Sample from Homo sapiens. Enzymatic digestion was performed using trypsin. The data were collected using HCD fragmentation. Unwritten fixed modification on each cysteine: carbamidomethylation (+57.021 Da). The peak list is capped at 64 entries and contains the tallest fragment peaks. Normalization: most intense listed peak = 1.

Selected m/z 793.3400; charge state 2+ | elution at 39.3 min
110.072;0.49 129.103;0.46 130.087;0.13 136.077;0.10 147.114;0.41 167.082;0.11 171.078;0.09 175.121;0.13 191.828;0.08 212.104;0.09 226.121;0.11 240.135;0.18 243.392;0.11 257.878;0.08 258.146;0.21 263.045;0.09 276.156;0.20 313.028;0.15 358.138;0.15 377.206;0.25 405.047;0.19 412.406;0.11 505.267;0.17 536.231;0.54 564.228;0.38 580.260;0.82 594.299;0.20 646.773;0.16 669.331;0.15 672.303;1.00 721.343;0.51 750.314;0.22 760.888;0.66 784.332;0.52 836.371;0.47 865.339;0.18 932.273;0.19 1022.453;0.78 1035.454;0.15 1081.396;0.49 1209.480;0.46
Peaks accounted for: [(147.114, "y1 +K"), (276.156, "y2 +E"), (377.206, "y3 +T"), (505.267, "y4 +Q"), (721.343, "y6 +SE"), (836.371, "y7 +D"), (1022.453, "y8 +W"), (580.260, "y9(2+) +H"), (672.303, "y11(2+) +PS"), (564.228, "b5"), (750.314, "b6 +W"), (865.339, "b7 +D"), (1209.480, "b10 +SEQ"), (129.103, "y1-18"), (130.087, "y1-17"), (258.146, "y2-18"), (536.231, "a5"), (784.332, "p-18(2+)"), (110.072, "imm H")]
What it could be:
1. (pyro)-QMPSHWDSEQTEK (99%)
Mods: cyclisation to pyroglutamate on the N-terminus
Theoretical neutral mass: 1584.6515 Da
Explained intensity: 68%
Backbone bonds with an ion: 9 of 12
Source protein: PHD finger protein 12 (PHF12, Q96QT6)
Residues: 451-463
Organism: Homo sapiens